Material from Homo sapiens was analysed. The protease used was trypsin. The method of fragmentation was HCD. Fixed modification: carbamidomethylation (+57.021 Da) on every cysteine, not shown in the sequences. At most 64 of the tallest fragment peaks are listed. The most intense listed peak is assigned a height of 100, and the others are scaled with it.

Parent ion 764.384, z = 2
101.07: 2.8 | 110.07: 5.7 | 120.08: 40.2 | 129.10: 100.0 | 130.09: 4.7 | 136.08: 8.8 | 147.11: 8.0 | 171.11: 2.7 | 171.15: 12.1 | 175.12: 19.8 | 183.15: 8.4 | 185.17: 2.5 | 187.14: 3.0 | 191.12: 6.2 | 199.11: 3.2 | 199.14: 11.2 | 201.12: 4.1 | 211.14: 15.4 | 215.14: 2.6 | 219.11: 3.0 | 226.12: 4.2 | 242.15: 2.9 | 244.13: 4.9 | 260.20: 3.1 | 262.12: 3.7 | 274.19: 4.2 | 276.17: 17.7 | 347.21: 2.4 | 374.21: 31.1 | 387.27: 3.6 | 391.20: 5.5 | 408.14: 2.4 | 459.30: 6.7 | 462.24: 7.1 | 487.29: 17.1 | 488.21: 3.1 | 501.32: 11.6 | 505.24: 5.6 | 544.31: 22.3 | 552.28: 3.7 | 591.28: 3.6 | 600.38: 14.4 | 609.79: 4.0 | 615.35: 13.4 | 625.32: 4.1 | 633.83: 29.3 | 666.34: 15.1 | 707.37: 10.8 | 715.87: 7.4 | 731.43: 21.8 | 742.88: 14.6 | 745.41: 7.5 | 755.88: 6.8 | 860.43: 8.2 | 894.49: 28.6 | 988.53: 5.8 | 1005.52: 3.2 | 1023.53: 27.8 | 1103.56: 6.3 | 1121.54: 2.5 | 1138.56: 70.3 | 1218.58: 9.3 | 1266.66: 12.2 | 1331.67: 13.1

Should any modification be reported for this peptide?
Yes. To report: carbamylation on the N-terminus.

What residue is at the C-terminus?
That is arginine (R).

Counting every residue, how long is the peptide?
The peptide has 12 residues.

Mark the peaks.
ion	m/z
y1	175.12
y2	274.19
y3	387.27
y4	501.32
y5	600.38
y6	731.43
y7	894.49
y8	1023.53
y9	1138.56
y10	1266.66
y10^2	633.83
y11^2	707.37
b2	262.12
b4	505.24
y8-H2O	1005.52
y9-NH3	1121.54
y10-NH3^2	625.32
b4-NH3	488.21
precursor-NH3^2	755.88
internal-KD	244.13
internal-FK	276.17
internal-FKD	391.20
internal-DEY	408.14
F immonium	120.08
Y immonium	136.08

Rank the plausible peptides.
[Carbamyl]-AFKDEYMVNLVR
P(correct): 0.99

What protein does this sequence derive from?
Large ribosomal subunit protein mL39 (MRPL39, Q9NYK5), residues 157 to 168.